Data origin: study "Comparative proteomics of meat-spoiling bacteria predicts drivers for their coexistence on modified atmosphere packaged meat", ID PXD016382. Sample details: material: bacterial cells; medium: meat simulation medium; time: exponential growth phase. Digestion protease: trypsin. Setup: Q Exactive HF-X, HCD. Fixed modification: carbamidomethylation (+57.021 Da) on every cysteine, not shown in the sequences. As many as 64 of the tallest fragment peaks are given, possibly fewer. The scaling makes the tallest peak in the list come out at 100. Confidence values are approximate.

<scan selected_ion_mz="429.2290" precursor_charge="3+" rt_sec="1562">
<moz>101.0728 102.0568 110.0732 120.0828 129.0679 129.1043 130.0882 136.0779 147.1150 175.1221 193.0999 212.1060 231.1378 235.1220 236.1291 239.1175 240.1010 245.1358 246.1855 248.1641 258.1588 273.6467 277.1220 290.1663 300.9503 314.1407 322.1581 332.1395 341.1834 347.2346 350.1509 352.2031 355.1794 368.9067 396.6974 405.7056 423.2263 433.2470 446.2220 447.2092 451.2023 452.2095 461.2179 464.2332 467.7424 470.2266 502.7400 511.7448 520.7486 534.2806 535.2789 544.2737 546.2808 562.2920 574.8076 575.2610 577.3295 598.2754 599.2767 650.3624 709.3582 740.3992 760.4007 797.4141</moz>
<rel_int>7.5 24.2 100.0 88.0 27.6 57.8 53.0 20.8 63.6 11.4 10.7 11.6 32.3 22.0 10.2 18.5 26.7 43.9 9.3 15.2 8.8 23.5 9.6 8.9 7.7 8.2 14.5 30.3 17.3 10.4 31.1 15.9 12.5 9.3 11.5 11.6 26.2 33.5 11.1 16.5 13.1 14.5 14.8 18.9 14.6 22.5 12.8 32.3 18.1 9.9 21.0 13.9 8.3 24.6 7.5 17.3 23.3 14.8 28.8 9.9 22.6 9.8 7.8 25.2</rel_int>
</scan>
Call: HTLHGYTETVK, probability 99%
Chemical formula: C57H88N16O18
Matched intensity: 52%
Residues whose order the peaks leave open: none
Interpreted peaks: 110.07: immonium H, 147.12: y1, 129.10: y1-H2O, 130.09: y1-NH3, 245.14: b4 2+, 511.74: b9-H2O 2+, 423.23: precursor-H2O 3+, 797.41: y7, 102.06: immonium E, 273.65: b5 2+, 577.33: y5, 709.36: b6, 470.23: b8 2+, 136.08: immonium Y, 239.12: b2, 520.75: b9 2+, 352.20: b3, 461.22: b8-H2O 2+, 467.74: y8 2+, 355.18: b6 2+, 405.71: b7 2+, 396.70: b7-H2O 2+, 347.23: y3, 236.13: b4-H2O 2+, 740.40: y6, 246.19: y2, 546.28: b5, 574.81: y10 2+